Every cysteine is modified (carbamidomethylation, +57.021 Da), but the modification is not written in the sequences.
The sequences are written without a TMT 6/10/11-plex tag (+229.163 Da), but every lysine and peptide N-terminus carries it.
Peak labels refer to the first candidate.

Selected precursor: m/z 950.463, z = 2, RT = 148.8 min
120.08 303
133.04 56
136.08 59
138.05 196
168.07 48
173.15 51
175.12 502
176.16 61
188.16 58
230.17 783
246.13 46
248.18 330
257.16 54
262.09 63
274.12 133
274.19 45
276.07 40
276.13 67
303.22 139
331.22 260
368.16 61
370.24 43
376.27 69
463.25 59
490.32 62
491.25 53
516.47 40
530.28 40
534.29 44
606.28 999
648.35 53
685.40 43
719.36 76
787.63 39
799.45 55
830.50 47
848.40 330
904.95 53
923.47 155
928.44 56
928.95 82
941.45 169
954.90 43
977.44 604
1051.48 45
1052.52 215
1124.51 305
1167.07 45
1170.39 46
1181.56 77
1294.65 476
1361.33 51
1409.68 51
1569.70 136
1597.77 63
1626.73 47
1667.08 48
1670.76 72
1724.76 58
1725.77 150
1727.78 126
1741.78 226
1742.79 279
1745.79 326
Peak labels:
175.12: y1
274.19: y2
648.35: y5
923.47: y7
1052.52: y8
1181.56: y9
1294.65: y10
1409.68: y11
1569.70: y12
331.22: b1
491.25: b2
606.28: b3
719.36: b4
848.40: b5
977.44: b6
1124.51: b7
1626.73: b11
257.16: y2-NH3
370.24: y3-NH3
530.28: y4-NH3
303.22: a1
463.25: a2
941.45: precursor-H2O++
246.13: CL-CO internal
262.09: TC internal
274.12: CL internal
276.07: CD internal
276.13: FQ internal
120.08: immonium F
133.04: immonium C(cam)
230.17: tag ion
Potential peptides:
1) TCDLEEFQTCLVR (99%)
Formula: C77[13C]4H131N20[15N]O27S2
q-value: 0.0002
Protein: Zinc phosphodiesterase ELAC protein 2 (ELAC2, Q9BQ52)
Neutral mass: 1898.911 Da
Residues the ladder does not order: T9-L11

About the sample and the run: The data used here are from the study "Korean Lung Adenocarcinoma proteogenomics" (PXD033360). The specimen is from Homo sapiens. Recorded for this sample: material: lung tissue; clinical group: never-smoker lung adenocarcinoma without EGFR or ALK alteration; extract: tryptic peptides, high-pH reversed-phase fraction, global proteome; fraction: 3. For digestion, trypsin was used. Acquisition: HCD on Q Exactive.